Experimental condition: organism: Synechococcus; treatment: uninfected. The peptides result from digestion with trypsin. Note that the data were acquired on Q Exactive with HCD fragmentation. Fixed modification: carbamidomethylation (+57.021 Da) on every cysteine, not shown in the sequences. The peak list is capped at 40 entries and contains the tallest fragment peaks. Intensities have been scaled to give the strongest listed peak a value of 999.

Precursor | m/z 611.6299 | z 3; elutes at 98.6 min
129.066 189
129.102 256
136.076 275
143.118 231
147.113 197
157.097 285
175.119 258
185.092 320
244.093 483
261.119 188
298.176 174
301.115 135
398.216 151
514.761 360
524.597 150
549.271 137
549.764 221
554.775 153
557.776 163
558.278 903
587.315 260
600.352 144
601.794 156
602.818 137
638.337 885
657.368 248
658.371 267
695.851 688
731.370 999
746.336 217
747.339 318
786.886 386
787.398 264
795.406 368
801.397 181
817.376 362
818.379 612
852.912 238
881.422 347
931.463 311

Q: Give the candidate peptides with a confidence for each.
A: AGDQADARPVNEFESVK [confident, 99%]

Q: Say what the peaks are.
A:
129.066  b2
129.102  y1-H2O
147.113  y1
244.093  b3
301.115  internal-GDQ
602.818  y10 2+
638.337  y11 2+
695.851  y12 2+
731.370  y13 2+
786.886  y14-NH3 2+
795.406  y14 2+
852.912  y15 2+
881.422  y16 2+

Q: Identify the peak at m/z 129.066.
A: The ion b2 accounts for m/z 129.066: the first 2 residues (AG), charge 1+.

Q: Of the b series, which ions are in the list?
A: b2 and b3.

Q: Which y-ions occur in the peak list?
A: y1, y10, y11, y12, y13, y14, y15 and y16.

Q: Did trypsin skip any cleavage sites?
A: No missed sites.